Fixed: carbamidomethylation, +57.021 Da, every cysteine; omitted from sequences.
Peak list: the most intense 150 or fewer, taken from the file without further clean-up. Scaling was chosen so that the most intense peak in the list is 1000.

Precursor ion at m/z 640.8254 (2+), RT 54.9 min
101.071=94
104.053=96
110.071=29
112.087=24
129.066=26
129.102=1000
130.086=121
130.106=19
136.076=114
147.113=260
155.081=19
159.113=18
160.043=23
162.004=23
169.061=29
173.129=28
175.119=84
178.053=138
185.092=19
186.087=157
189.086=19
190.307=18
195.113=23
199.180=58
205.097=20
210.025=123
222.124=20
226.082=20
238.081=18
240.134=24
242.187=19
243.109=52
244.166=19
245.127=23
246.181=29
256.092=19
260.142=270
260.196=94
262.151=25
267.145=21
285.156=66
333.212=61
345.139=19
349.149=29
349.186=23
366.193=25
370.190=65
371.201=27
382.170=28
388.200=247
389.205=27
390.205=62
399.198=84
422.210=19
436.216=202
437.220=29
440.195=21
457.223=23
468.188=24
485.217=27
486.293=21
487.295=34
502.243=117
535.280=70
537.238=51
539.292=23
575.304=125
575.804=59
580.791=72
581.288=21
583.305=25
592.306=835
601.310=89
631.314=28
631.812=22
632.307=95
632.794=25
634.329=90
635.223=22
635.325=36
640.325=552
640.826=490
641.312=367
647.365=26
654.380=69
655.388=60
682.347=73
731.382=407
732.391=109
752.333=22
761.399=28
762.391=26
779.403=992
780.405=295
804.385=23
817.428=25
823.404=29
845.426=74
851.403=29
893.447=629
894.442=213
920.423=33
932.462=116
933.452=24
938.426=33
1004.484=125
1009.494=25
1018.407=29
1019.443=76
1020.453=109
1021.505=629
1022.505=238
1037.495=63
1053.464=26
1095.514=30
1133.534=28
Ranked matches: {"MKQNPFVSSSR": "99%"}
Formula: C54H89N17O17S | Precursor mass error: +1.5 ppm | Share of listed intensity explained: 47% | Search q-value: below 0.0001
Matched peaks:
- imm Q, 101.071
- imm M, 104.053
- imm R-NH3, 112.087
- y1, 175.119
- internal-QN, 243.109
- y2-NH3, 245.127
- b2, 260.142
- y2, 262.151
- y3, 349.186
- b3-H2O, 370.190
- internal-KQN, 371.201
- b3, 388.200
- b3 isotope, 389.205
- y7²⁺, 390.205
- y4, 436.216
- y4 isotope, 437.220
- b4-NH3, 485.217
- b4, 502.243
- y5, 535.280
- y10²⁺, 575.304
- y10²⁺ isotope, 575.804
- prec-NH3²⁺, 632.307
- prec²⁺, 640.826
- y6, 682.347
- y7-H2O, 761.399
- y7, 779.403
- y7 isotope, 780.405
- b7, 845.426
- y8, 893.447
- y8 isotope, 894.442
- b8, 932.462
- y9-NH3, 1004.484
- y9, 1021.505
- y9 isotope, 1022.505

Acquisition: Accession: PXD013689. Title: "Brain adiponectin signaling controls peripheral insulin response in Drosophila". Taxonomy: Drosophila melanogaster. The sample: material: whole larvae lysate; extract: anti-Myc immunoprecipitation. Proteins were cut into peptides with trypsin. Instrument | Q Exactive.